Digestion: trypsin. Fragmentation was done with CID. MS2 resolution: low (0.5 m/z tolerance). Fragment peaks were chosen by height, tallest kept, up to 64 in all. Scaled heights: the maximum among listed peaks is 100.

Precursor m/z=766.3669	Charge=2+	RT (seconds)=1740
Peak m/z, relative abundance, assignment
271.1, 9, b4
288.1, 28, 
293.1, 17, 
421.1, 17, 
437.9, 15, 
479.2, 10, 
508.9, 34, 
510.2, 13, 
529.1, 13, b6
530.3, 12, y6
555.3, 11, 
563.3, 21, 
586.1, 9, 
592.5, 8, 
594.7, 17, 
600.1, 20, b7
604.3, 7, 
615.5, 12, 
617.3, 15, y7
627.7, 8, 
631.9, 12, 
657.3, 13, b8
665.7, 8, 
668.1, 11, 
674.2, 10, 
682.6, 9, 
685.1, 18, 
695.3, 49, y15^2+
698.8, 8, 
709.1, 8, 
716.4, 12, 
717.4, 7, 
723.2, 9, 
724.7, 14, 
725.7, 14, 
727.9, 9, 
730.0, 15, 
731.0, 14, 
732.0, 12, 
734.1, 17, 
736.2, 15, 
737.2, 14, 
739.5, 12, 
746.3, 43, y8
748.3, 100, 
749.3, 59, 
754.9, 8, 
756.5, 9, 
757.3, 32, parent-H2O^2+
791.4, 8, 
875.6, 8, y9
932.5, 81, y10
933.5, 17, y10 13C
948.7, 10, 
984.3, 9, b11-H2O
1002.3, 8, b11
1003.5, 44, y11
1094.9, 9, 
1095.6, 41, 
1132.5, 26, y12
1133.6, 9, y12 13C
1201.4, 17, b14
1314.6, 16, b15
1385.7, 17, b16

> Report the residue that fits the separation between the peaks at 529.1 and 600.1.
Between the peaks lies a gap of 71.0, matching alanine (A), for which the residue mass is 71.0.

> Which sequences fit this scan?
AAAGEEAGEESGAALAK (confidence 99%)